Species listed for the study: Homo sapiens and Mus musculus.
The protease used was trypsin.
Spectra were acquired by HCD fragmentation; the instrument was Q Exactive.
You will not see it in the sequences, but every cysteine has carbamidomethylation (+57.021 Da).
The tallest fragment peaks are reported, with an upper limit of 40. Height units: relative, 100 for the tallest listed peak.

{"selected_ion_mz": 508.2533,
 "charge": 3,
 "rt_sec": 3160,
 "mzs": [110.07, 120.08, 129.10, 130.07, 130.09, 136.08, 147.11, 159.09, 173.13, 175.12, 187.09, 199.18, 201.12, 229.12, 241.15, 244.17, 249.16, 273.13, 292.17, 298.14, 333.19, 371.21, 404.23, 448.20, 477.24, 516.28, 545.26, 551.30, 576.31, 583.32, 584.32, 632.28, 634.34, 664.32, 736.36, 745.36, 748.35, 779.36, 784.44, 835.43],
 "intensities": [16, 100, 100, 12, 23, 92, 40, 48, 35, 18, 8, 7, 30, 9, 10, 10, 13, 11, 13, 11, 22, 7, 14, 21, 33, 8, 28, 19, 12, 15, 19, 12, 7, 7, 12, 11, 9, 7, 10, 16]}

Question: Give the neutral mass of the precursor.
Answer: Computed: 1521.738 Da. Method: (m/z − 1.00728) × 3.

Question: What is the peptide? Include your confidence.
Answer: YKLYQEM[+15.9949]FAWK - 99%

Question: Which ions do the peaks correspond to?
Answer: 120.08: F immonium, 129.10: y1-H2O, 130.09: y1-NH3, 136.08: Y immonium, 147.11: y1, 159.09: W immonium, 292.17: b2, 333.19: y2, 404.23: y3, 551.30: y4, 634.34: y5-CH4SO

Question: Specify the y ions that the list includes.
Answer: y1, y2, y3 and y4.

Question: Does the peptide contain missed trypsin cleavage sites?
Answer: 1: after K2.

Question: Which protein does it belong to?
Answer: Cytoplasmic dynein 1 heavy chain 1 (DYNC1H1, Q14204, Homo sapiens), residues 980 to 990 (other genes whose proteins hold it: 1).

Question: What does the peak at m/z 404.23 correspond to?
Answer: The ion observed at m/z 404.23 is y3. It represents the last 3 residues (AWK), charge 1+.